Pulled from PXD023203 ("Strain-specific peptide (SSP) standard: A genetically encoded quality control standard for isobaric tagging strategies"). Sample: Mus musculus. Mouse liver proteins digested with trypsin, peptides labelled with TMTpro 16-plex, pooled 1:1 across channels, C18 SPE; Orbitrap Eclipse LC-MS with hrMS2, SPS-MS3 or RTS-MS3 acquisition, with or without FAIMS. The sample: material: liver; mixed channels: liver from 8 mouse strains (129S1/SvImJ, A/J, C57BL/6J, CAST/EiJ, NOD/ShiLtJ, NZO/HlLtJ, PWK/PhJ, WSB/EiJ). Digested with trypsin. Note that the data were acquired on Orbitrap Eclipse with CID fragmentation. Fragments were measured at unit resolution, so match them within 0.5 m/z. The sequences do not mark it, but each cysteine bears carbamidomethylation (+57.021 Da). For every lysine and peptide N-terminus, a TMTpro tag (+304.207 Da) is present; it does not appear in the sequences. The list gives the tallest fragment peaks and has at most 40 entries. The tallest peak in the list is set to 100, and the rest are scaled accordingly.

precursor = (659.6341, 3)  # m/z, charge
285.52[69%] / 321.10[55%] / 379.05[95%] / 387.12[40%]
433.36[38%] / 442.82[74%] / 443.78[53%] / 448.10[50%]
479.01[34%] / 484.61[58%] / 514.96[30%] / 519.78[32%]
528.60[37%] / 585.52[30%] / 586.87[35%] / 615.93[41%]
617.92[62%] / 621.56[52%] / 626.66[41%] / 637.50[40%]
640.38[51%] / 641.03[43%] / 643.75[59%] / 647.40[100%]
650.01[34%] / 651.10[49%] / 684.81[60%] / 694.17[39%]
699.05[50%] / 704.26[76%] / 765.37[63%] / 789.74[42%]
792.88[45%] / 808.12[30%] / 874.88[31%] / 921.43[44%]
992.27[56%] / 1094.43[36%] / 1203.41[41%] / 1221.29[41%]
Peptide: QHADQTANEDDSEGR, probability 99%
Modified residues: only the fixed ones | Calculated mass: 1975.8792 Da | Error: +0.6 ppm | Share of listed intensity explained: 32% | Cleavages seen: 9 of 14 | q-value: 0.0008 | Protein match: Bile acid receptor (Nr1h4, Q60641) | Location: 229-243 | Precursor neutral mass: 1975.880 Da
Peak assignments: 448.10 -> y4, 921.43 -> y8, 992.27 -> y9, 1221.29 -> y11, 704.26 -> y13^2+, 433.36 -> b1, 285.52 -> b2^2+, 321.10 -> b3^2+, 442.82 -> b5^2+, 528.60 -> b7^2+, 585.52 -> b8^2+, 765.37 -> b11^2+